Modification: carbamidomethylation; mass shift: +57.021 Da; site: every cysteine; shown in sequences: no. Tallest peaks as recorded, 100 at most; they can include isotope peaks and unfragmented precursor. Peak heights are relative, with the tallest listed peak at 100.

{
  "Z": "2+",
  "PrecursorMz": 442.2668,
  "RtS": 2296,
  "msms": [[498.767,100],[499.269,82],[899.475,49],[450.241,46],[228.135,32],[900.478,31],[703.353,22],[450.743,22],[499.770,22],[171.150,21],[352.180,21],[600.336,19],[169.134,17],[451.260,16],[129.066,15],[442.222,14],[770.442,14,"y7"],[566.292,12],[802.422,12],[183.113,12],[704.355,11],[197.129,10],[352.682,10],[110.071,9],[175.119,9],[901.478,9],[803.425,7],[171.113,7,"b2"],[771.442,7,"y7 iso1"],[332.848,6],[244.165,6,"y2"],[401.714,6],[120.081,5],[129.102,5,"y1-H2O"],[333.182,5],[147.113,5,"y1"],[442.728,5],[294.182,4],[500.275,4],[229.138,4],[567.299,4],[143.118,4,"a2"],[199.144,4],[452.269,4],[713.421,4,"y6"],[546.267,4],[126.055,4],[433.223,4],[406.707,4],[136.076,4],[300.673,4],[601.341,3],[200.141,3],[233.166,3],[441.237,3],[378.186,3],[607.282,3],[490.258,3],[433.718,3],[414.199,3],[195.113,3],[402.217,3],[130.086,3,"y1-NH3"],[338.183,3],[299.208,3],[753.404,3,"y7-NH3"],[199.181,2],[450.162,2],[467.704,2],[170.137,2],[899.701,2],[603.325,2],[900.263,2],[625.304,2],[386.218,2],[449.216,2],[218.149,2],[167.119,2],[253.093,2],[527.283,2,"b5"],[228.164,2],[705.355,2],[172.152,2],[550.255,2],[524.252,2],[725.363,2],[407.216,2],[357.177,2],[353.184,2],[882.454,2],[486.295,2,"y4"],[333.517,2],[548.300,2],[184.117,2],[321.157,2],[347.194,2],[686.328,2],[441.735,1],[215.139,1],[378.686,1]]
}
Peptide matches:
  IGNIEIPK	90%
Molecular formula: C40H70N10O12
Matched intensity: 7%
Backbone bonds with an ion: 6 of 7
Protein: Translation factor Guf1, mitochondrial (Guf1, Q8C3X4)
Residues: 631-638
Protein's organism: Mus musculus
Further peaks fit a co-eluting peptide: GAVVPPVHDIYR, 3+, precursor 441.58. Ions: 129.066 = b2; 175.119 = y1; 228.135 = b3; 338.183 = y2; 566.292 = y4; 703.353 = y5; 802.422 = y6; 899.475 = y7

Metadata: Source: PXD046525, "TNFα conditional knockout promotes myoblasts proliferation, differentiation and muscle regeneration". The biological source of the sample is Mus musculus. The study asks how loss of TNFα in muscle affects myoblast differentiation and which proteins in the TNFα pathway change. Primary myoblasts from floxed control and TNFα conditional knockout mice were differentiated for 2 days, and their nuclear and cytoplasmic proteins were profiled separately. Sample details: material: primary myoblasts; genotype: floxed control (Tnf flox); time: 2 days differentiation; extract: nuclear protein fraction. Peptides were generated by digestion with trypsin. The spectra come from Orbitrap Exploris 480, and fragmentation was by HCD.